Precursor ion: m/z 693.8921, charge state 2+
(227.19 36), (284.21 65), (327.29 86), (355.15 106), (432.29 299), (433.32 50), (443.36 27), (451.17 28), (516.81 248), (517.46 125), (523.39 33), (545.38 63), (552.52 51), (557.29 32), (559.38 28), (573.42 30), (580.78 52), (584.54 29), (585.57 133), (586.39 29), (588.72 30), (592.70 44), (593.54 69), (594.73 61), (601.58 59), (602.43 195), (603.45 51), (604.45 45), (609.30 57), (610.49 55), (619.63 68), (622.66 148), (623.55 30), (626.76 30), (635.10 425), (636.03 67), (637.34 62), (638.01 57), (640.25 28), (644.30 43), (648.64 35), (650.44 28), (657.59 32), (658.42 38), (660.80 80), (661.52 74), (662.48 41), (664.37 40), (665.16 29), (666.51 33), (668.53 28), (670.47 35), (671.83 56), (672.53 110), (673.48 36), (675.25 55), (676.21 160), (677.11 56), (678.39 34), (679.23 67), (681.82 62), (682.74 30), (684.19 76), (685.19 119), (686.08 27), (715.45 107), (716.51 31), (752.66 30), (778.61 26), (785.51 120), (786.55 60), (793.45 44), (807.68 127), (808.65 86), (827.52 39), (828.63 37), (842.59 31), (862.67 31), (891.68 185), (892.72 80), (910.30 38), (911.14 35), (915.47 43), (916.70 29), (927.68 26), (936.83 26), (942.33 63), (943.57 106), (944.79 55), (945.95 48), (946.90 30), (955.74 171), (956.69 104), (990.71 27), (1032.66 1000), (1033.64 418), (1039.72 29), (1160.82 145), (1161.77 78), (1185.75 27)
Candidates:
  VALRTMP(ox)AVDVAK, 0.80
  VALRTM(ox)PAVDVAK, 0.10
Assigned peaks (best match):
- 432.29: y4
- 602.43: y6
- 955.74: b9
- 585.57: b11++
- 785.51: b7
- 685.19: precursor-H2O++
- 672.53: b6
- 715.45: y7
- 956.69: b9 13C
- 284.21: b3
- 786.55: b7 13C
- 603.45: y6 13C
- 433.32: y4 13C
- 673.48: b6 13C
- 523.39: b5-H2O
- 716.51: y7 13C

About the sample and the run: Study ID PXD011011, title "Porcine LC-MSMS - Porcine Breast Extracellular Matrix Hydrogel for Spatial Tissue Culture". Species sampled: Sus scrofa domesticus. Recorded for this sample: material: decellularized breast fatty tissue extracellular matrix. The peptides result from digestion with trypsin. Recorded on LTQ Orbitrap Elite. Fragment masses are of low resolution, good to about 0.5 m/z.